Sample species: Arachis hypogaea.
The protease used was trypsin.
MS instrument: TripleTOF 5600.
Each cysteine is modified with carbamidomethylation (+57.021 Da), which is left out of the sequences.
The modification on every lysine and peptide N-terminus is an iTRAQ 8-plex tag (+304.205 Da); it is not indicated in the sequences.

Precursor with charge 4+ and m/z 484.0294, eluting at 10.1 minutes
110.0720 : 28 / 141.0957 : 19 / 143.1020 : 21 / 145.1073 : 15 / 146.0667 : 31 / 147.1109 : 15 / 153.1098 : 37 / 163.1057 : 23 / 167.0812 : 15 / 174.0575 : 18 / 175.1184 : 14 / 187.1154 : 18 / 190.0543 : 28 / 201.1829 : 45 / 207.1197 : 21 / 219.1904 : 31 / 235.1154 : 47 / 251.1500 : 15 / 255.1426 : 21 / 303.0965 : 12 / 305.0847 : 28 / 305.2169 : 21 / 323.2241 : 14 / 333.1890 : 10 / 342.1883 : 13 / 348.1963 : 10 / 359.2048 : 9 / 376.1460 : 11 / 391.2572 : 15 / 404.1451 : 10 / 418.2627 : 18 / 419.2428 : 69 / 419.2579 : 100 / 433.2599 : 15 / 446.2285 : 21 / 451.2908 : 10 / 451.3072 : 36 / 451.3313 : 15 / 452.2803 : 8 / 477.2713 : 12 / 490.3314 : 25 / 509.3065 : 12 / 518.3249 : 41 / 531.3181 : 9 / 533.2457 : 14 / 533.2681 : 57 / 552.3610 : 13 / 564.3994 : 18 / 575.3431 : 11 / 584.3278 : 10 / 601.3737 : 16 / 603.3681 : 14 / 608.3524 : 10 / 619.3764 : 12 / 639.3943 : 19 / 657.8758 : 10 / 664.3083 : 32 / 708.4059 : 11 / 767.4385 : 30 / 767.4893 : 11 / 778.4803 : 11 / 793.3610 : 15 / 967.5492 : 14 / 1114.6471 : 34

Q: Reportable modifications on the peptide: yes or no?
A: No modifications to list.

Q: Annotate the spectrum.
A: y2 at 552.3610 | y3 at 639.3943 | y7 2+ at 509.3065 | y8 at 1114.6471 | y9 2+ at 608.3524 | y10 2+ at 657.8758 | y11 2+ at 708.4059 | b1 at 419.2579 | b2 at 518.3249 | b3 at 619.3764 | b8-NH3 2+ at 575.3431 | a1 at 391.2572 | a2 at 490.3314 | imm H at 110.0720

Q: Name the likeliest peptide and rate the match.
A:
#1 NVTVTPHLGASTK | high

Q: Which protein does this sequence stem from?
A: D-3-phosphoglycerate dehydrogenase (Ahy_B04g068939, A0A444ZB77), residues 359 to 371; number of other genes with the same peptide: 1.

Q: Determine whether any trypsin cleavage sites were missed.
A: Zero missed sites.